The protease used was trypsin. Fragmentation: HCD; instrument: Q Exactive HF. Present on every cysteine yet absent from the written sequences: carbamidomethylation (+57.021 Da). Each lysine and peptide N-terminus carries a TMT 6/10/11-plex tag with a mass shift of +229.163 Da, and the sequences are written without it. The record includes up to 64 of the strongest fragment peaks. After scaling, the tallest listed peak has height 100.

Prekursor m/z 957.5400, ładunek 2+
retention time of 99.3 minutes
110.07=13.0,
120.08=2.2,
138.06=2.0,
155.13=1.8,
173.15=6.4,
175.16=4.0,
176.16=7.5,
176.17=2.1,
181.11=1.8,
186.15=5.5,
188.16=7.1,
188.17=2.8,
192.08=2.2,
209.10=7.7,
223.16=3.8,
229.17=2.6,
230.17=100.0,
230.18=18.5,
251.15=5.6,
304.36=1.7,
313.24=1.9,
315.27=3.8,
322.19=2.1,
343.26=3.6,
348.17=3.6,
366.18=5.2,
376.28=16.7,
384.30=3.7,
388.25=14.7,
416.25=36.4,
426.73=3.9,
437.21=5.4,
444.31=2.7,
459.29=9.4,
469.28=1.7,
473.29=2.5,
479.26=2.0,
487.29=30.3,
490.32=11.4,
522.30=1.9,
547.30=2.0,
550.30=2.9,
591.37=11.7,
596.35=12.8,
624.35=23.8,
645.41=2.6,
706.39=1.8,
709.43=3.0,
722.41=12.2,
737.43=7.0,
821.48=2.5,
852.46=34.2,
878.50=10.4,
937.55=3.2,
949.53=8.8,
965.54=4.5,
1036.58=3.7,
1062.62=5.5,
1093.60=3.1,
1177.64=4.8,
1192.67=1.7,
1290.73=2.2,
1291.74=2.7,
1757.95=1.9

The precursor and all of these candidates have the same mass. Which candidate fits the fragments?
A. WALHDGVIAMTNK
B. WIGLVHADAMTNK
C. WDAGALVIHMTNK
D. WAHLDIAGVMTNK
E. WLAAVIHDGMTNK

Answer: D
Matched b and y ions by option: 11 for A, 6 for B, 6 for C, 20 for D and 6 for E.

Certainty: 99%
Marked peaks:
- Imm-H, 110.07
- internal-AH-CO, 181.11
- internal-AH, 209.10
- internal-HL-CO, 223.16
- whole tag, 230.17
- internal-HL, 251.15
- internal-AHL, 322.19
- internal-HLD, 366.18
- y1, 376.28
- a1, 388.25
- b1, 416.25
- internal-AHLD, 437.21
- a2, 459.29
- b2-H2O, 469.28
- y2-NH3, 473.29
- internal-HLDI, 479.26
- b2, 487.29
- y2, 490.32
- b8^2, 547.30
- y3, 591.37
- a3, 596.35
- b3, 624.35
- a4, 709.43
- y4, 722.41
- b4, 737.43
- y5, 821.48
- b5, 852.46
- y6, 878.50
- a6, 937.55
- y7, 949.53
- b6, 965.54
- b7, 1036.58
- y8, 1062.62
- b8, 1093.60
- y9, 1177.64
- b9, 1192.67
- y10, 1290.73
- y10 iso1, 1291.74